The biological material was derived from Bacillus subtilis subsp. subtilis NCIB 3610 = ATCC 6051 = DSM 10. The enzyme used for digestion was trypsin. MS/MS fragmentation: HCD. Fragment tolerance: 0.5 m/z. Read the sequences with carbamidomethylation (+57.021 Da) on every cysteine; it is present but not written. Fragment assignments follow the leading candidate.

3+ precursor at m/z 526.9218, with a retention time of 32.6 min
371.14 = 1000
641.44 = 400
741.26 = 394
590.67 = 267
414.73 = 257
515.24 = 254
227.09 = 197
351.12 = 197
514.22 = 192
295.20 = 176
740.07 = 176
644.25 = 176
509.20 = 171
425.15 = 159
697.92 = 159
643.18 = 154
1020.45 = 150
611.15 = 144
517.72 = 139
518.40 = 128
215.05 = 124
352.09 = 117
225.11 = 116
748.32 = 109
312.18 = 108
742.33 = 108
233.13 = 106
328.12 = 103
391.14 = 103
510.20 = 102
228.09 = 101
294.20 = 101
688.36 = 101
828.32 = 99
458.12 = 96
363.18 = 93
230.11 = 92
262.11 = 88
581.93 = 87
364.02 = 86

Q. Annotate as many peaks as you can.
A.
- a4, 371.14
- y3, 425.15
- y9^2, 590.67
- y4, 611.15
- y10^2, 641.44
- y11^2, 697.92
- y5, 748.32
- y8, 1020.45

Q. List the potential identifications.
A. {"IAITCGNTHWSYR": "99%"}

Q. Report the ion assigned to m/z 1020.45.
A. You are looking at y8 at m/z 1020.45, which corresponds to the last 8 residues (GNTHWSYR), charge 1+.